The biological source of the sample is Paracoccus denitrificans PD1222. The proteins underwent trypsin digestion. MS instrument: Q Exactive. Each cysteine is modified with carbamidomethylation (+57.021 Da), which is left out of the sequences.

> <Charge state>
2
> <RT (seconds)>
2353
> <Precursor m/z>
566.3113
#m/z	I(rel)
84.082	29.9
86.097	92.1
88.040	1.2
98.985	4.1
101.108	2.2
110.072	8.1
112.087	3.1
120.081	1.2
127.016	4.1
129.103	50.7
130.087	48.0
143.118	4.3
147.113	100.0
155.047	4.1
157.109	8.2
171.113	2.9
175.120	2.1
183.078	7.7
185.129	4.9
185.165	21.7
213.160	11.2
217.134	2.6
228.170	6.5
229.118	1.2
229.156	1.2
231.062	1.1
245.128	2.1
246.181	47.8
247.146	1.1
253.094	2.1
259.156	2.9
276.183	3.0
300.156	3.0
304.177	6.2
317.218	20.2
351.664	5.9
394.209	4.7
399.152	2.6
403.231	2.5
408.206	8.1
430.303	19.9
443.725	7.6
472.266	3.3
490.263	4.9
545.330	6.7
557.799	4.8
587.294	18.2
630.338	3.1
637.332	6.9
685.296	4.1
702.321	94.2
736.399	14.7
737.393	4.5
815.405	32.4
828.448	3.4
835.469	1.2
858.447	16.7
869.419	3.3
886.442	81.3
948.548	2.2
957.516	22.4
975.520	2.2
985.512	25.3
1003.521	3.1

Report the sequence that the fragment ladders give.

With a charge of 2+, the precursor at m/z 566.3113 amounts to 1130.608 Da as a neutral molecule.

y ladder, read from the C-terminal end, beginning with water plus a proton (19.018):
y1 147.113: +128.095 = K
y2 246.181: +99.068 = V
y3 317.218: +71.037 = A
y4 430.303: +113.085 = L/I
y5 545.330: +115.027 = D
y? 828.448: +283.118 = a gap consistent with P + W
y? 975.520: +147.072 = F
Interval from the last y ion to the full peptide (MH+): 156.10 = R

b ladder, starting at 1.007 for a proton, read from the N-terminus:
b2 304.177: +303.170 = a gap consistent with F + R
b4 472.266: +168.089 = a gap consistent with A + P
b5 587.294: +115.028 = D
b6 702.321: +115.027 = D
b7 815.405: +113.084 = L/I
b8 886.442: +71.037 = A
b9 985.512: +99.070 = V
From the last b ion to the whole peptide (MH+ - H2O): 128.09 = K

What the steps support is RF{168.089}DDLAVK; they leave the rest open. L stands for leucine or isoleucine, which have the same mass.

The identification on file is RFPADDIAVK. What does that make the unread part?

Gap 168.089 -> PA (168.090)
Calculated mass 1130.608 Da; observed 1130.608 Da.

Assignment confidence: 99%
Peak labels: 147.113 (y1) | 702.321 (b6) | 86.097 (Imm-L/I) | 886.442 (b8) | 129.103 (y1-H2O) | 130.087 (y1-NH3) | 246.181 (y2) | 815.405 (b7) | 84.082 (Imm-K-NH3) | 985.512 (b9) | 957.516 (a9) | 317.218 (y3) | 430.303 (y4) | 587.294 (b5) | 858.447 (a8) | 408.206 (b7²⁺) | 443.725 (b8²⁺) | 545.330 (y5) | 228.170 (y2-H2O) | 304.177 (b2) | 351.664 (b6²⁺) | 185.129 (IA internal) | 557.799 (precursor-NH3²⁺) | 143.118 (AV-CO internal) | 685.296 (b6-NH3) | 828.448 (y8) | 472.266 (b4) | 869.419 (b8-NH3) | 112.087 (Imm-R-NH3) | 276.183 (a2) | 300.156 (DIA internal) | 171.113 (AV internal) | 399.152 (PADD internal) | 217.134 (FP-CO internal) | 101.108 (Imm-K) | 975.520 (y9) | 245.128 (FP internal) | 229.156 (y2-NH3) | 120.081 (Imm-F) | 229.118 (DI internal) | 88.040 (Imm-D) | 231.062 (DD internal)